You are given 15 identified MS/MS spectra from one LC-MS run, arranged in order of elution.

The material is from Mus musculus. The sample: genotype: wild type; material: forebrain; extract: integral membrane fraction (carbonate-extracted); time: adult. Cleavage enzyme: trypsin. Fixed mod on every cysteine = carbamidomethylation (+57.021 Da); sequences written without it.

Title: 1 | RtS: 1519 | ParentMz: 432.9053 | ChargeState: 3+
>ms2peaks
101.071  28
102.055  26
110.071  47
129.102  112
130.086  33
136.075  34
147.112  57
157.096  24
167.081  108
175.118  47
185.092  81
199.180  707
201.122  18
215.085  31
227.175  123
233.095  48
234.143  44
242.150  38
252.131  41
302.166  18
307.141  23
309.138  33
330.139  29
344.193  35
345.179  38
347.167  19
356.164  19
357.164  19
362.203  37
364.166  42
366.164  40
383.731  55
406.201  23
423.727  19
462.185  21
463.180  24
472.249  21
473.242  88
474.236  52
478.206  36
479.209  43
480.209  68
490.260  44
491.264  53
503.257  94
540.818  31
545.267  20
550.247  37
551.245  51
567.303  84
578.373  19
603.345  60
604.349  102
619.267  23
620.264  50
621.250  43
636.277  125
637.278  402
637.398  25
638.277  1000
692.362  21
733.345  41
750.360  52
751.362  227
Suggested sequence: TDKRPPVPSSGR (confidence 90%)
Ion assignments: y5 503.257, y1 175.118, y5++ 252.131, b3 345.179, y10++ 540.818, y4 406.201

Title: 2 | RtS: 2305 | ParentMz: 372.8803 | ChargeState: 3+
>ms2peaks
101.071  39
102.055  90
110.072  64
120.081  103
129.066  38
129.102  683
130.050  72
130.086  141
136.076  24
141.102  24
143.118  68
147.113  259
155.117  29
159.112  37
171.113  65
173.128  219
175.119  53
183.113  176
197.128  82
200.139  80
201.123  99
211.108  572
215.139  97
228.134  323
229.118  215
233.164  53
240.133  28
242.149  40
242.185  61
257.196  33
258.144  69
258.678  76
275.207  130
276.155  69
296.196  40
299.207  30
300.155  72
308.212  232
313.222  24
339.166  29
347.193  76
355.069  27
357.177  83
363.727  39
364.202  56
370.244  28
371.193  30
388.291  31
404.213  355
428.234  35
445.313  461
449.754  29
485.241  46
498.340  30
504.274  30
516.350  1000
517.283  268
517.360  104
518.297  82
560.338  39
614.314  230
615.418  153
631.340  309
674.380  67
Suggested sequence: TVEINGEKVK (confidence 95%)
Ion assignments: y1-H2O 129.102, y1 147.113, b6 614.314, a2 173.128, b2-H2O 183.113, y1-NH3 130.086, b2 201.123, E immonium 102.055, y6 674.380, y5 560.338, y8-H2O++ 449.754

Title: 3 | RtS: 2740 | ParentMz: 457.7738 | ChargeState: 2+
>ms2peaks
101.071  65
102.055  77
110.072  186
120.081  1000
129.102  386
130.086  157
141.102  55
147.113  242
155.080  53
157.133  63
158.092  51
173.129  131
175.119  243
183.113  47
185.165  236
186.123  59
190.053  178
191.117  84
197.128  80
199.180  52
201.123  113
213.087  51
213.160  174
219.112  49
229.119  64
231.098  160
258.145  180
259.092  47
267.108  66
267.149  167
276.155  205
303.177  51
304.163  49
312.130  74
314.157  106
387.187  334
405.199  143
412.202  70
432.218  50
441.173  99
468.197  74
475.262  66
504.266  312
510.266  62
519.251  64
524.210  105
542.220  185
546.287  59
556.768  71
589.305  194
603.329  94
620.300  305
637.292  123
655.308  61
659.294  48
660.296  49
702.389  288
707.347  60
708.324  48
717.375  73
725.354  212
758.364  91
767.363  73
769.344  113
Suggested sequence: VLLNSAAAR (confidence 90%)
Ion assignments: y7 702.389, y1 175.119, a2 185.165, y6 589.305, b2 213.160, y5 475.262, y1-NH3 158.092
Looks chimeric with: SSHETLNVVEEK [z=3] - y1 147.113, y2 276.155, b3 312.130, y3 405.199, b4 441.173, y4 504.266, b5 542.220, b6 655.308, y6 717.375, b7 769.344

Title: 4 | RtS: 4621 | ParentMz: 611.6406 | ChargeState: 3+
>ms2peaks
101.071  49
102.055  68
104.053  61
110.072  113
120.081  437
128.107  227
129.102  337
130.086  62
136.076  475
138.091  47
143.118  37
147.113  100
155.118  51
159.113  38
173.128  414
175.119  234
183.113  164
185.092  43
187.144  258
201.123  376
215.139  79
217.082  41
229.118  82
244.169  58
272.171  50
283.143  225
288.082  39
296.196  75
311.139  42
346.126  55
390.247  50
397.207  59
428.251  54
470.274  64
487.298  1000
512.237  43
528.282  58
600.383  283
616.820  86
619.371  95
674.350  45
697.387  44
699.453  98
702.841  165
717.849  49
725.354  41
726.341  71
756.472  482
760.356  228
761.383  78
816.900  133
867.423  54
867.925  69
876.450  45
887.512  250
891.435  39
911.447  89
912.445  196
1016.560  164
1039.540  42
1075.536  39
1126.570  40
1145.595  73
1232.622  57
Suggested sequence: VTLDGDSEEMGVIPSKR (confidence 99%)
Ion assignments: y4 487.298, y7 756.472, a2 173.128, b2 201.123, y5 600.383, internal TL-CO 187.144, y8 887.512, y1 175.119, y14++ 760.356, y13++ 702.841, b2-H2O 183.113, y9 1016.560, y15++ 816.900, y6 699.453, y11++ 616.820, internal LD 229.118, internal TL 215.139, b3-H2O 296.196, y10 1145.595, y16++ isotope 867.925, E immonium 102.055, y4-NH3 470.274, M immonium 104.053, y11 1232.622, internal SEE 346.126, y16++ 867.423, y3 390.247, internal PS 185.092, internal SE 217.082, internal DGD 288.082

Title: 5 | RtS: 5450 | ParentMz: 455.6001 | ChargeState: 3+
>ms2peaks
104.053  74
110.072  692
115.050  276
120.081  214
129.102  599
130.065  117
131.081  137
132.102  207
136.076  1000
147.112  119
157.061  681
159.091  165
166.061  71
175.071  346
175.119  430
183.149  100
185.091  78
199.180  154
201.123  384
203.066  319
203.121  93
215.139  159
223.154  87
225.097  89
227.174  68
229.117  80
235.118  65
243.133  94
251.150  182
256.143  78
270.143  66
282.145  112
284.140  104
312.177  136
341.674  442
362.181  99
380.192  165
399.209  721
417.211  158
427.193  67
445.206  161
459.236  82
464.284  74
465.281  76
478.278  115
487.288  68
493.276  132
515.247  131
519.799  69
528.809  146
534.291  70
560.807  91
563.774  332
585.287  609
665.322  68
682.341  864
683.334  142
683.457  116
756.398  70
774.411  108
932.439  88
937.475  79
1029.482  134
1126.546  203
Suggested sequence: KYLEKPITM[Oxidation]LL (confidence 90%)
Ion assignments: Y immonium 136.076, y1 132.102, y9-NH3++ 528.809, b8-H2O++ 478.278, b9++ 560.807, M immonium 104.053, b4 534.291, y2-H2O 227.174, b8++ 487.288

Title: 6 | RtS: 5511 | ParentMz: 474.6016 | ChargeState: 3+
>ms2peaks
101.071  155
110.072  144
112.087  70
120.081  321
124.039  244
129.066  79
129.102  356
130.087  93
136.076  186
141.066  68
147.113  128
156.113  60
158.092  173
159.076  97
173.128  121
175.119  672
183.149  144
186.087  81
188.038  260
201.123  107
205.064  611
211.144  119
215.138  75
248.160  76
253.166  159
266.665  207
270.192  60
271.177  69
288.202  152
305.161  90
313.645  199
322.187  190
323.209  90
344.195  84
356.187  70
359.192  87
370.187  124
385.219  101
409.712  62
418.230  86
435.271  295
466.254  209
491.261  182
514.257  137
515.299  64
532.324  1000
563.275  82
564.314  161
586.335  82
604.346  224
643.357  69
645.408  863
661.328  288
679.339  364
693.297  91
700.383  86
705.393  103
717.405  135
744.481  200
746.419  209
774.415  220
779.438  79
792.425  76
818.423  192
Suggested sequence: KGGFTLTGQPIFR (confidence 99%)
Ion assignments: y4 532.324, y1 175.119, F immonium 120.081, y3 435.271, b6 604.346, y4++ 266.665, y2 322.187, b5 491.261, y1-NH3 158.092, Q immonium 101.071, y6 717.405, b7 705.393, y2-NH3 305.161, y6-NH3 700.383, b7-H2O++ 344.195, b6-H2O 586.335, R-NH3 immonium 112.087, y5-NH3 643.357, y4-NH3 515.299

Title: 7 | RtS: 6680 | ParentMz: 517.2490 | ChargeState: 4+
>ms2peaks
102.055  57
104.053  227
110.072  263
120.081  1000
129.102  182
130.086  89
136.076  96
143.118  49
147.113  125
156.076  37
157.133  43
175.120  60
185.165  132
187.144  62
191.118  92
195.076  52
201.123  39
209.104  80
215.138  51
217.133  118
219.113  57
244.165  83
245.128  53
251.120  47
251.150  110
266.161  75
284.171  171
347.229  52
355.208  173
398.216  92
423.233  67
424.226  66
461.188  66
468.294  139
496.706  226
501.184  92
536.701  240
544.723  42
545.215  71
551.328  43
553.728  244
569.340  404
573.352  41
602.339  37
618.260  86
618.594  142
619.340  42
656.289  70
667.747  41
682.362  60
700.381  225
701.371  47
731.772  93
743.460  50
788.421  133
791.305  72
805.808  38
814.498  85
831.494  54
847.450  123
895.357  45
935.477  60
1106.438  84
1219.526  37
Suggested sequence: NPNDNDHVEAIFMTLAHK (confidence 90%)
Ion assignments: F immonium 120.081, y5 569.340, H immonium 110.072, b10++ 553.728, M immonium 104.053, y6 700.381, y1-H2O 129.102, y3 355.208, y2 284.171, y4 468.294, y1 147.113, y7 847.450, y1-NH3 130.086, b10 1106.438, internal AH 209.104, y2-H2O 266.161, b10-NH3++ 545.215, internal TLAH 423.233, y7++ 424.226, internal TL-CO 187.144, y6-H2O 682.362, E immonium 102.055, b2-NH3 195.076, internal TL 215.138, y5-H2O 551.328, b10-H2O++ 544.723, b11 1219.526

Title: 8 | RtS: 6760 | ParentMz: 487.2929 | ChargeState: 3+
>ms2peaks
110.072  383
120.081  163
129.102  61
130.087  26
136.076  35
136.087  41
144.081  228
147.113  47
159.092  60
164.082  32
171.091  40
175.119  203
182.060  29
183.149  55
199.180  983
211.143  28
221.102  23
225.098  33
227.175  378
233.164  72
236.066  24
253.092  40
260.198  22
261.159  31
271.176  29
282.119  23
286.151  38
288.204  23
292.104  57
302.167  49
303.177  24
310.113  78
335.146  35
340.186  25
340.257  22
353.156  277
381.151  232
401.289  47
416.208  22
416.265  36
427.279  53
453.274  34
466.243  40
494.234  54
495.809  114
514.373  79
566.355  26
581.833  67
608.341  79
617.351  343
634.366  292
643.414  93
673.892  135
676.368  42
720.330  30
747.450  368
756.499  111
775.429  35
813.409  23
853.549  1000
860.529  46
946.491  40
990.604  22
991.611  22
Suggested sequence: LLAGDHPIELLLR (confidence 99%)
Ion assignments: y7 853.549, a2 199.180, H immonium 110.072, b2 227.175, y11++ 617.351, b12-H2O++ 634.366, internal AGDH 381.151, y1 175.119, y12++ 673.892, y8++ 495.809, y6 756.499, y5 643.414, y4 514.373, y11-H2O++ 608.341, internal GDH 310.113, y10++ 581.833, internal PI-CO 183.149, y7++ 427.279, y3 401.289, b9 946.491, internal DH 253.092, internal PIEL 453.274, internal DH-CO 225.098, y2-NH3 271.176, internal PI 211.143, internal PIELL 566.355, internal PIE 340.186, y2 288.204, y8 isotope 991.611, internal LLL 340.257, y8 990.604

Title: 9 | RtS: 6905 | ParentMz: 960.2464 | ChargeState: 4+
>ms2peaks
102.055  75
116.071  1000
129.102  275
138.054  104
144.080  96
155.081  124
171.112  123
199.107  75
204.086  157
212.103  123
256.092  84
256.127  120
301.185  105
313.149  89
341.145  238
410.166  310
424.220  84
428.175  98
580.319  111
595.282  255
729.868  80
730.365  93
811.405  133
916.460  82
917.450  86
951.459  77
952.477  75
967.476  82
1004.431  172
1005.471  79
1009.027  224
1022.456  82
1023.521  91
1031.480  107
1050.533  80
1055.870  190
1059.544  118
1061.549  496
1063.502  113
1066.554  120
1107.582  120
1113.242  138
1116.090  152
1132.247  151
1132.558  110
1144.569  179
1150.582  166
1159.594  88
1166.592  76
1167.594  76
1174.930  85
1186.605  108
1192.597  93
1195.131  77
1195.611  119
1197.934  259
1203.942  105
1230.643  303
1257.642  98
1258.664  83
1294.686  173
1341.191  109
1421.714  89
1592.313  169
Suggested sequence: SSVLSQLHDVTNLSTPTHVTLSAAKPPSAAGNPGGESIP (confidence 90%)
Ion assignments: y1 116.071, b32+++ 1061.549, b24++ 1230.643, internal PGGE 341.145, b19++ 1009.027, b25++ 1294.686, b11-NH3 1150.582, b21++ 1116.090, internal PG 155.081, internal TP-CO 171.112, internal NP 212.103, b3-H2O 256.127, b10 1066.554, b21-NH3++ 1107.582, b20++ 1059.544, b23-NH3++ 1186.605, b37+++ 1203.942, internal PGGES 428.175, b31+++ 1023.521, b22++ 1159.594, b36+++ 1174.930, internal PPSAA 424.220, b9 967.476, b20-H2O++ 1050.533, y11-H2O 951.459, b23++ 1195.131, b11 1167.594, internal TP 199.107, y21-NH3++ 952.477, E immonium 102.055

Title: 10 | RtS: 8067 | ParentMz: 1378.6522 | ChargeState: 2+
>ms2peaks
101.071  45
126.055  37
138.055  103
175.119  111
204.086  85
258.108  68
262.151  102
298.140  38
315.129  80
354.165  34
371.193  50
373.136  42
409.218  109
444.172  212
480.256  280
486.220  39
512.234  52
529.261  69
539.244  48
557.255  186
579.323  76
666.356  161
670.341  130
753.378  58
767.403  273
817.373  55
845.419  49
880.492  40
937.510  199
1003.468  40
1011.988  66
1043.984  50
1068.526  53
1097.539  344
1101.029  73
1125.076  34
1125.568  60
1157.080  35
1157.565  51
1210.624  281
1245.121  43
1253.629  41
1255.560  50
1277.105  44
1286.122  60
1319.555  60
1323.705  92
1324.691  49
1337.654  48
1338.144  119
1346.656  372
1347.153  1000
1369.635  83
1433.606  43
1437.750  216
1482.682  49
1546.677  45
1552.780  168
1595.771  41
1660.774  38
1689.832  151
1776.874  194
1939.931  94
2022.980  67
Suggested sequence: ADQELLM[Oxidation]YSHDNIICGITSVAFSR (confidence 99%)
Ion assignments: precursor-CH4SO++ isotope 1347.153, precursor-CH4SO++ 1346.656, y10 1097.539, y11 1210.624, y4 480.256, y7 767.403, y13 1437.750, b4 444.172, y9 937.510, y16 1776.874, b5 557.255, y14 1552.780, y6 666.356, y15 1689.832, b6 670.341, y1 175.119, y3 409.218, y2 262.151, y17 1939.931, y12 1323.705, b3 315.129, y5 579.323, a5 529.261, internal QE 258.108, y18-CH4SO 2022.980, y18-CH4SO++ 1011.988, b11 1319.555, y20-CH4SO++ isotope 1125.568, b7-CH4SO 753.378, b7 817.373, internal QEL 371.193, b11-CH4SO 1255.560, y18++ 1043.984, b13-CH4SO 1482.682, y15++ 845.419, b5-H2O 539.244, Q immonium 101.071, b13 1546.677, y22-NH3++ 1277.105, b12 1433.606, internal DQE 373.136, b14-CH4SO 1595.771, b9-CH4SO 1003.468, y8 880.492, internal DQEL 486.220, y20++ 1157.080, y20-CH4SO++ 1125.076

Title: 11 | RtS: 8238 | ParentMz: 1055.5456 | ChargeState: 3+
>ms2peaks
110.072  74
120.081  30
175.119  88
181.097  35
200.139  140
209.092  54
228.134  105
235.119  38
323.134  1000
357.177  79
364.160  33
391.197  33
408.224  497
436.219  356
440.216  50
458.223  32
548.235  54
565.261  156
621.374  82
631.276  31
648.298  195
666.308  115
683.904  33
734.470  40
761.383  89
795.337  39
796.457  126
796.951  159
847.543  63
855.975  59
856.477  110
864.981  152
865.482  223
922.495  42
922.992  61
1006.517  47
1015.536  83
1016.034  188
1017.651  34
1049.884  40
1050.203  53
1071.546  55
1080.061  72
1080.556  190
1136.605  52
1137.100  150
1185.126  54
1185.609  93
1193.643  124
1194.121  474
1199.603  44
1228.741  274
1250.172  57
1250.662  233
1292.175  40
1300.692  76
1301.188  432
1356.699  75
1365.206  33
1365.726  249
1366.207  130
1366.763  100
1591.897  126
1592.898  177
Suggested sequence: [Gln->pyro-Glu]-QPNLETINLEWDHPEHPNGILIGYILR (confidence 99%)
Ion assignments: b3 323.134, a4 408.224, b4 436.219, y11 1228.741, y15++ isotope 865.482, b6-H2O 648.298, y17++ isotope 1016.034, y14 isotope 1592.898, b5 565.261, y15++ 864.981, internal NL-CO 200.139, y14++ 796.457, y14 1591.897, b6 666.308, y15-NH3++ 856.477, internal NL 228.134, b7-H2O 761.383, y1 175.119, y17++ 1015.536, y5 621.374, internal NLE 357.177, y22++ 1300.692, y23-NH3++ 1356.699, H immonium 110.072, y18++ 1080.061, y7 847.543, y16++ isotope 922.992, y15-H2O++ 855.975, y21++ 1250.172, y18-NH3++ 1071.546, b2 209.092, y20-NH3++ 1185.126, b5-NH3 548.235, y19++ 1136.605, b9 1006.517, y16++ 922.495, precursor-NH3+++ 1049.884, y22-NH3++ 1292.175, internal HP 235.119, a2 181.097, y9 1017.651, internal HPE 364.160, y23++ 1365.206, internal NLET 458.223

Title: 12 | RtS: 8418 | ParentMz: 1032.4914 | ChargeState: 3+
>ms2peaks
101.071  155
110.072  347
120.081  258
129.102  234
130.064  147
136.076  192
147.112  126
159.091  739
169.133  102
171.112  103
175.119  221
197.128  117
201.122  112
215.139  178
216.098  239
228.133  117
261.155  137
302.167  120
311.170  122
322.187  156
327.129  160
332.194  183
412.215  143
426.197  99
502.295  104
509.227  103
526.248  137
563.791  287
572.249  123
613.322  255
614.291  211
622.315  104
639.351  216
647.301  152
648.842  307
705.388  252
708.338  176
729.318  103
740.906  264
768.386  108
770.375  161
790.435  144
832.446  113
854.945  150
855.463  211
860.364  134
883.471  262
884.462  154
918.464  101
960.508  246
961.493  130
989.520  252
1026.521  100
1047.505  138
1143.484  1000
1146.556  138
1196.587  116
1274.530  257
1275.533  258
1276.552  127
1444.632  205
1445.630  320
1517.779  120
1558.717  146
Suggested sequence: TNPVNIEGNAETAQVLGLMPWMDYEFR (confidence 90%)
Ion assignments: y8 1143.484, W immonium 159.091, y11 isotope 1445.630, F immonium 120.081, y9 isotope 1275.533, y9 1274.530, b2 216.098, y1 175.119, b6 639.351, y4 614.291, y11 1444.632, Y immonium 136.076, y2 322.187, Q immonium 101.071, b4 412.215, y6 860.364, y8++ 572.249, internal NPV 311.170, b7 768.386, b6-NH3 622.315, y5 729.318

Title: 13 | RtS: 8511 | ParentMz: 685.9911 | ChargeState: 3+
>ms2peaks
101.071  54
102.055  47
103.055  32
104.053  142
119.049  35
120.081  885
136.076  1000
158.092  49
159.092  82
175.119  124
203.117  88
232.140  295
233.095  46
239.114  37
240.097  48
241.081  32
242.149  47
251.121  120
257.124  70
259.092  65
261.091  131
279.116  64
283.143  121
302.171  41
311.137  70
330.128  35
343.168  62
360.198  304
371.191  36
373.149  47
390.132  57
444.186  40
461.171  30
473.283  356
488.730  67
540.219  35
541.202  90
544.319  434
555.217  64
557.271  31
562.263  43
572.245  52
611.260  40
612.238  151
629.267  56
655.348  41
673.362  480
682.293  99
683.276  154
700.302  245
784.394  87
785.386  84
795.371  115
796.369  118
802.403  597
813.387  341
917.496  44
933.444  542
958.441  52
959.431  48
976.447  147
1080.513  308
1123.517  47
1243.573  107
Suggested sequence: QQWDAAIYFMEEALQGR (confidence 99%)
Ion assignments: Y immonium 136.076, F immonium 120.081, y7 802.403, y8 933.444, y6 673.362, y5 544.319, y4 473.283, b7 813.387, y9 1080.513, y3 360.198, y2 232.140, b6 700.302, b6-NH3 683.276, b5-NH3 612.238, b8 976.447, M immonium 104.053, internal ME 261.091, y1 175.119, internal YF-CO 283.143, internal FM-CO 251.121, b7-H2O isotope 796.369, b7-H2O 795.371, y10 1243.573, b6-H2O 682.293, b4-NH3 541.202, y7-H2O 784.394, W immonium 159.092, internal YF 311.137, b2 257.124, internal EE 259.092, internal FM 279.116, y3-NH3 343.168, internal MEE 390.132, b5 629.267, a1 101.071, b8-H2O 958.441, y1-NH3 158.092, b2-NH3 240.097, b8-NH3 959.431, E immonium 102.055, internal WDA 373.149, internal LQ 242.149, b9 1123.517, internal ME-CO 233.095, y6-H2O 655.348, b5-H2O 611.260, internal WDAA 444.186, b2-H2O 239.114, internal DAAI 371.191, internal EEA 330.128, b4-H2O 540.219, internal EE-H2O 241.081, internal MEEA 461.171

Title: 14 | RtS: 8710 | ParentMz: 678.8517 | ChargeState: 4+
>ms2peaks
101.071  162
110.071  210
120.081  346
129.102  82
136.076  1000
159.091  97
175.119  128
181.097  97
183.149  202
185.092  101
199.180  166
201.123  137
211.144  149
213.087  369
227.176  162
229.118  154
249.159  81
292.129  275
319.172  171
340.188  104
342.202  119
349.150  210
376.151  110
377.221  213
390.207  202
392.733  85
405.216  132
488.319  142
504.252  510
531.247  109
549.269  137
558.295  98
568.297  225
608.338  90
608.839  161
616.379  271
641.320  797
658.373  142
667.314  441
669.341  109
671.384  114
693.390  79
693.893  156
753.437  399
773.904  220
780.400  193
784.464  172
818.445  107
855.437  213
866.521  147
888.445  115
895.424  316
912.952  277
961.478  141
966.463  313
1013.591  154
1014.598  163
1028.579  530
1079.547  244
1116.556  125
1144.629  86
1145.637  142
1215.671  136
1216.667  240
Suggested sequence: YGQVTPLEIDILYQLADLYNASGR (confidence 99%)
Ion assignments: Y immonium 136.076, y5 504.252, y6 667.314, y8 895.424, y9 966.463, y10 1079.547, internal PLEID 568.297, b3 349.150, y4 390.207, y7 780.400, y3 319.172, Q immonium 101.071, b5 549.269, internal LYQ 405.216, y1 175.119, b10 1116.556, internal IDI 342.202, b8 888.445, internal PLE 340.188
Looks chimeric with: LPDYCAVAMFIHQLLSR [z=3] - b2 211.144, y4 488.319, y5 616.379, y6 753.437, y7 866.521, y8 1013.591, y9 1144.629, y10 1215.671

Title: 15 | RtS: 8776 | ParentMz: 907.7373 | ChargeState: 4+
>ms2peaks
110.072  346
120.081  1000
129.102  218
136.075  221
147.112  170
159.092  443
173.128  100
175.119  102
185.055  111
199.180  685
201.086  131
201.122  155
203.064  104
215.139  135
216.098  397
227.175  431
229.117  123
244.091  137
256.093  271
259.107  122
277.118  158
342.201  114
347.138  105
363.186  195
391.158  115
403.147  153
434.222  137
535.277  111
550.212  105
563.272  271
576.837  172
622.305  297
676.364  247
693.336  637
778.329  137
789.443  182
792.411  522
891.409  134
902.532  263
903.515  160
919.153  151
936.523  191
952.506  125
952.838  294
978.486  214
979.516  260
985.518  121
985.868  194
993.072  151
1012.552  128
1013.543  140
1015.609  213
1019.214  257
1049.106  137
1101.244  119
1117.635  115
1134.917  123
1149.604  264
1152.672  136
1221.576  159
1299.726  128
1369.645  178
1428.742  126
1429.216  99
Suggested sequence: LLTNMTVTNDYQHLLSGSVAGLFHLLLLGNGSTK (confidence 90%)
Ion assignments: F immonium 120.081, a2 199.180, y3-H2O++ 159.092, b2 227.175, internal TN 216.098, H immonium 110.072, y27+++ isotope 952.838, y6 563.272, y9 902.532, y29+++ 1019.214, y7 676.364, Y immonium 136.075, y1-H2O 129.102, y10 1015.609, y8 789.443, y11++ 576.837, y1 147.112, internal TV 201.122, y21++ 1049.106, y11 1152.672, internal LT 215.139, y12 1299.726, y27+++ 952.506, y28+++ 985.518, y22++ 1117.635, internal TNM 347.138, internal TV-CO 173.128
Looks chimeric with: DSAEFDLLFENAFDQWVASTASEK [z=3] - b2 203.064, y3 363.186, b4 403.147, y4 434.222, b5 550.212, y6 622.305, y7 693.336, y8 792.411, b8 891.409, y9 978.486, y11 1221.576